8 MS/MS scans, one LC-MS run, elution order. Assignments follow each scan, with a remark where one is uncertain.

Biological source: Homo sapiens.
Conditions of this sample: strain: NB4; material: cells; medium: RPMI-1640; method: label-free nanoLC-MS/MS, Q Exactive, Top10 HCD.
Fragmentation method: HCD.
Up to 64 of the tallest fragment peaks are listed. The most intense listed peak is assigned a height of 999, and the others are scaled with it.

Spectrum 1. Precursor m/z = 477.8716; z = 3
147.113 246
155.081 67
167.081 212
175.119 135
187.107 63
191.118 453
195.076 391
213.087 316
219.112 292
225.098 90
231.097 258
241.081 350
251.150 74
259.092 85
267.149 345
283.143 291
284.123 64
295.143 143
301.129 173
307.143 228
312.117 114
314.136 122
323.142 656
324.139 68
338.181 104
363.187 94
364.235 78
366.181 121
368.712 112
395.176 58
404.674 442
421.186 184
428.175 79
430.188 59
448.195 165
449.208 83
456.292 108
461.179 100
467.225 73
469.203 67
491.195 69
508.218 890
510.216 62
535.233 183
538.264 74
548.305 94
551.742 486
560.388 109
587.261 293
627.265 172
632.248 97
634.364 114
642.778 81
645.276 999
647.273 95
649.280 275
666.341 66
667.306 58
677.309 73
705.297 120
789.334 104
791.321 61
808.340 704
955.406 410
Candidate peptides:
  EEAFFYHSNC(+57.02)K | 99%
Formula: C64H86N16O20S
Bonds covered: 9 of 10
Species: Homo sapiens
Annotated peaks:
ion	m/z
y_5	645.28
y_4	508.22
y_6	808.34
y_5^2+	323.14
y_8^2+	551.74
internal AF-CO	191.12
y_6^2+	404.67
y_7	955.41
b_2-H2O	241.08
internal FF-CO	267.15
y_9^2+	587.26
internal AF	219.11
a_2	231.10
y_1	147.11
y_2	307.14
y_3	421.19
internal FYHS	535.23
internal YH	301.13
y_5-H2O	627.27
internal FYH	448.20
internal FF	295.14
y_5-H2O^2+	314.14
internal AFF	366.18
b_3-H2O	312.12
internal HS	225.10
b_2	259.09
y_10-H2O^2+	642.78
y_4-NH3	491.20
y_7-H2O^2+	469.20

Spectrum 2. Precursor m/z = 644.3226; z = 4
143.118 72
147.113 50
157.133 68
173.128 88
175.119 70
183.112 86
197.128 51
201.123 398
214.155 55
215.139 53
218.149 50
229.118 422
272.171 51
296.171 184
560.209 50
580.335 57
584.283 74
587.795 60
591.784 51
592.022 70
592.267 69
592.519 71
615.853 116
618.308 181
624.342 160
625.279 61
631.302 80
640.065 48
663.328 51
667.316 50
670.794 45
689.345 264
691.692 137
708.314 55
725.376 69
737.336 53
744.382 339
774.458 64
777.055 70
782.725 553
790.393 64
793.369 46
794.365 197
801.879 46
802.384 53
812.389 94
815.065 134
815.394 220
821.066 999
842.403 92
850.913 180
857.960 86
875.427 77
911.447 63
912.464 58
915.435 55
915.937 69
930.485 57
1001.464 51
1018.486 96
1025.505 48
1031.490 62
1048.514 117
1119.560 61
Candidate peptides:
  IDDGTSDRPYSHALVAGIDRYPR | 99%
Formula: C111H172N34O37
Bonds covered: 12 of 22
Species: Homo sapiens
Annotated peaks:
ion	m/z
y_22^3+	821.07
y_21^3+	782.73
b_2	229.12
a_2	201.12
y_20^3+	744.38
y_5-NH3	689.35
y_4^2+	296.17
y_16^3+	624.34
y_18^3+	691.69
y_11^2+	615.85
y_15^2+	857.96
y_1	175.12
y_19^3+	725.38
y_10^2+	580.34
y_8-NH3	930.49
b_13^2+	708.31
y_2	272.17
precursor-NH3^4+	640.07

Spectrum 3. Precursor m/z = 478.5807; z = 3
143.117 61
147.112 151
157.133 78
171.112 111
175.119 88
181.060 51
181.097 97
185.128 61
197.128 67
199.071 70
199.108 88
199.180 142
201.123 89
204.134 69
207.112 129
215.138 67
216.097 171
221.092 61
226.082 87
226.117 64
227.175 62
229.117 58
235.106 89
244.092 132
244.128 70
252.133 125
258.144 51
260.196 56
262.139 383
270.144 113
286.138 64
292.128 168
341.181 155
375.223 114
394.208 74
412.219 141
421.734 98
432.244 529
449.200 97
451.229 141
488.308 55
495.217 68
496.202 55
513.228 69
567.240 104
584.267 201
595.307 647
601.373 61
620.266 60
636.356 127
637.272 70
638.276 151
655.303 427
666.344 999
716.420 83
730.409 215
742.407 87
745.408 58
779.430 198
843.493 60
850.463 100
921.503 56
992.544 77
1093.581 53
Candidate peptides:
  NEPTAAALAYGLDK | 50%
  NEPTAAAIAYGLDK | 50%
Annotated peaks, assuming the first:
ion	m/z
y_6	666.34
y_5	595.31
y_4	432.24
b_7	655.30
y_2	262.14
b_6	584.27
y_7	779.43
a_2	216.10
internal AYG	292.13
internal PTAA	341.18
y_1	147.11
b_7-NH3	638.28
internal PTAAA	412.22
b_2	244.09
internal AY-CO	207.11
internal PTA-H2O	252.13
y_3	375.22
internal PTA	270.14
internal GL	171.11
b_6-NH3	567.24
y_8	850.46
internal YGLD	449.20
internal PT-H2O	181.10
internal LD-CO	201.12
internal AY	235.11
internal PT	199.11
b_2-H2O	226.08
internal AL-CO	157.13
y_10	992.54
y_2-H2O	244.13
b_5	513.23
b_5-H2O	495.22
internal GLD	286.14
internal GL-CO	143.12
internal AL	185.13
internal YG	221.09
internal LD	229.12
y_9	921.50
b_5-NH3	496.20
y_11	1093.58

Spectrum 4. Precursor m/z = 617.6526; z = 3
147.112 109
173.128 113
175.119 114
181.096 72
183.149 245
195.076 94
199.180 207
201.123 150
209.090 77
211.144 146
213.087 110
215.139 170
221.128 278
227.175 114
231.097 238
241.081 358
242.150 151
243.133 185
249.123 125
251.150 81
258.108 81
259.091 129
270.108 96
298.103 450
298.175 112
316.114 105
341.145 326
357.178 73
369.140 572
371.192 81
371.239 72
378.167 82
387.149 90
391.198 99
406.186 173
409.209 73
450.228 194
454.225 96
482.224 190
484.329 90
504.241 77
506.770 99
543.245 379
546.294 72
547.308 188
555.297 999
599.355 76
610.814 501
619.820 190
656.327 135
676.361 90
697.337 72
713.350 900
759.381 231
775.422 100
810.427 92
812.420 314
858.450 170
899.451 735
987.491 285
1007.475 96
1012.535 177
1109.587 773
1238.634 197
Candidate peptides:
  EEGALIEPLSVGIHAC(+57.02)R | 99%
Formula: C79H131N23O26S
Bonds covered: 14 of 16
Species: Homo sapiens
Annotated peaks:
ion	m/z
y_10^2+	555.30
y_6	713.35
y_10	1109.59
y_8	899.45
b_4-H2O	369.14
y_11-H2O^2+	610.81
b_3-H2O	298.10
y_4	543.25
b_2-H2O	241.08
y_7	812.42
internal PL-CO	183.15
a_2	231.10
internal LI-CO	199.18
y_11	1238.63
y_8^2+	450.23
b_5-H2O	482.22
y_11^2+	619.82
internal IE	243.13
y_9	1012.54
y_3	406.19
internal IE-CO	215.14
internal GAL	242.15
internal LS	201.12
internal PL	211.14
y_5	656.33
b_2	259.09
y_1	175.12
internal LI	227.18
internal LS-CO	173.13
internal PLS	298.18
b_3	316.11
y_9^2+	506.77
y_12^2+	676.36
b_4	387.15
internal IH	251.15
internal EGA	258.11
internal EGAL	371.19
y_6^2+	357.18
y_10-H2O^2+	546.29

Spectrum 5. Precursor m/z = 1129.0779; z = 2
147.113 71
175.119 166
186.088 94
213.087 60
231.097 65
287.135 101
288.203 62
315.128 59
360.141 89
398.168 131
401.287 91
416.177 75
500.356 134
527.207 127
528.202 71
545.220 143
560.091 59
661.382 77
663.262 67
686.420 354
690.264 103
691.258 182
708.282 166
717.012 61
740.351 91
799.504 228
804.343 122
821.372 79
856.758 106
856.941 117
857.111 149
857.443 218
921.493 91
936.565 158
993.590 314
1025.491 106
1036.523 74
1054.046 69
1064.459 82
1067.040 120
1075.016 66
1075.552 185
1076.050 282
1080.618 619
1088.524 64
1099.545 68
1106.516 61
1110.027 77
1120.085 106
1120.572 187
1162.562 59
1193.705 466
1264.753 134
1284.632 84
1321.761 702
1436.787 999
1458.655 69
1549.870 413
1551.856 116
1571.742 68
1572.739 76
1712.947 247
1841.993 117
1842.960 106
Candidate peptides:
  ANTEEYIDGALSGHLGEVLIR | 99%
Formula: C98H157N27O34
Bonds covered: 18 of 20
Species: Homo sapiens
Annotated peaks:
ion	m/z
y_14	1436.79
y_13	1321.76
y_10	1080.62
y_11	1193.71
y_15	1549.87
y_6	686.42
y_9	993.59
y_16	1712.95
y_7	799.50
precursor-NH3^2+	1120.57
b_6-NH3	691.26
y_1	175.12
b_6	708.28
y_8	936.57
b_5	545.22
y_12	1264.75
y_4	500.36
b_4-H2O	398.17
b_5-H2O	527.21
b_7-NH3	804.34
y_17	1841.99
precursor-H2O^2+	1120.09
b_3	287.14
b_2	186.09
y_17^2+	921.49
y_3	401.29
internal TEE	360.14
b_10	1064.46
b_7	821.37
y_13^2+	661.38
b_15 M+1	1572.74
b_4	416.18
b_14	1458.66
b_15	1571.74
internal TE	231.10
y_2	288.20
internal TE-H2O	213.09

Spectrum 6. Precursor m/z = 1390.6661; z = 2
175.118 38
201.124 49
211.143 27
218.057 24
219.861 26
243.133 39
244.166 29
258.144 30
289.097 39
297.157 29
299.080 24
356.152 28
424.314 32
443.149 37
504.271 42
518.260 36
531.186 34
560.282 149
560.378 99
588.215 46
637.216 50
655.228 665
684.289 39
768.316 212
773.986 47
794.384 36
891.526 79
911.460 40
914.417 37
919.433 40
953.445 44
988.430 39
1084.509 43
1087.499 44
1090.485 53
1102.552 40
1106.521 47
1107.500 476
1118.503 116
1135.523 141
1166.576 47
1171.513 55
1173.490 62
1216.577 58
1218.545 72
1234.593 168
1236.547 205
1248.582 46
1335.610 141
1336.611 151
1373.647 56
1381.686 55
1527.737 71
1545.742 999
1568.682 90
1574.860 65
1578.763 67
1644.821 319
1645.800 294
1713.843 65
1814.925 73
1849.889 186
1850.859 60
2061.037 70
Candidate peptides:
  YASIC(+57.02)QQNGIVPIVEPEILPDGDHD isolated at M+1 | 90%
Formula: C121H187N31O42S
Bonds covered: 9 of 24
Annotated peaks:
ion	m/z
y_14	1545.74
y_6	655.23
y_10	1107.50
y_15	1644.82
y_7	768.32
y_11	1236.55
b_11	1234.59
y_12 M+1	1336.61
b_10	1135.52
y_12	1335.61
b_10-NH3	1118.50
y_17	1814.93
y_11-H2O	1218.55
y_14-H2O	1527.74
b_11-H2O	1216.58
y_6-H2O	637.22
internal SI	201.12
internal C(+57.02)Q	289.10
internal EI	243.13
y_4	443.15
internal PI	211.14

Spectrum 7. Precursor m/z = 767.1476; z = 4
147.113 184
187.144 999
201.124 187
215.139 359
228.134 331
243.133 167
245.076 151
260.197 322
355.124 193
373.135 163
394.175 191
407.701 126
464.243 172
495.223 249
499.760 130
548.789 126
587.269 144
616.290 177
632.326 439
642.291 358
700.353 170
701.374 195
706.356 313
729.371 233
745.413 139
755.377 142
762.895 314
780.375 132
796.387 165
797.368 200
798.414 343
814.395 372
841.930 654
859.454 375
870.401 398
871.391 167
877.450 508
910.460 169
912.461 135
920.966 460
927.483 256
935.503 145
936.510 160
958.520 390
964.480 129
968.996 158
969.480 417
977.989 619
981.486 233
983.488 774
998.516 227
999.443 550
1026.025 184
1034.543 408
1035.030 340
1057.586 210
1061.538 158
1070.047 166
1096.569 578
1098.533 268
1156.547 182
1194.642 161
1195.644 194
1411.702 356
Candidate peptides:
  TIQEN(+0.98)LNLALNSASAIGC(+57.02)HVVNIGAEDLK | 60%
  TIQ(+0.98)ENLNLALNSASAIGC(+57.02)HVVNIGAEDLK | 40%
Species: Homo sapiens
Annotated peaks, assuming the first:
ion	m/z
a_2	187.14
y_16^2+	841.93
y_19^2+	977.99
y_17^2+	877.45
y_18^2+	920.97
y_6	632.33
y_19-NH3^2+	969.48
y_9	958.52
y_8	859.45
b_7	814.40
b_2	215.14
y_13	1411.70
y_15^2+	798.41
internal LN	228.13
y_2	260.20
y_14^2+	762.90
y_13^2+	706.36
b_8	927.48
b_9-NH3	981.49
b_9	998.52
y_10	1057.59
b_7-NH3	797.37
y_11 M+1	1195.64
internal QEN(+0.98)-H2O	355.12
y_1	147.11
y_20-NH3^2+	1026.03
b_6	700.35
b_8-NH3	910.46
y_21^2+	1070.05
b_7-H2O	796.39
internal QEN(+0.98)	373.14
y_11	1194.64
y_21-NH3^2+	1061.54
internal EN(+0.98)	245.08
b_5	587.27
y_7	745.41

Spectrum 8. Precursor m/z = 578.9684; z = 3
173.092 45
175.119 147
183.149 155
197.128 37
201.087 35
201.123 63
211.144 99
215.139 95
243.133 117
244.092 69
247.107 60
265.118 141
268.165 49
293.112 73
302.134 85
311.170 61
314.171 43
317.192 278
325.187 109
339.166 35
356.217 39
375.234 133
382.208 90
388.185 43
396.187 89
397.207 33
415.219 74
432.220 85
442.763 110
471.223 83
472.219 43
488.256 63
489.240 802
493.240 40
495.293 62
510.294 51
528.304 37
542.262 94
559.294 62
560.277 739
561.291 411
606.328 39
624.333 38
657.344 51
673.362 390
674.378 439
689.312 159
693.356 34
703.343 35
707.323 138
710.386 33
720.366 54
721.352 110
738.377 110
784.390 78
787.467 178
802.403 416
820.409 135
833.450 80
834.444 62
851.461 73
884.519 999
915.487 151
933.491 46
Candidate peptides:
  EYLTAEILELAGN(+0.98)AAR | 99%
Formula: C76H123N19O27
Bonds covered: 10 of 15
Annotated peaks:
ion	m/z
y_5	489.24
y_6	560.28
y_8	802.40
y_7	673.36
y_3	317.19
b_6-H2O	689.31
y_9	915.49
y_1	175.12
a_2	265.12
b_6	707.32
b_7	820.41
internal EI	243.13
internal LT	215.14
internal TAE	302.13
y_4	432.22
y_8-H2O	784.39
internal LTAE	415.22
b_2	293.11
internal AGN(+0.98)	244.09
b_8	933.49
internal TA	173.09
b_3-H2O	388.19
internal AEI	314.17
y_5-NH3	472.22
internal EIL	356.22
internal LT-H2O	197.13
internal AE	201.09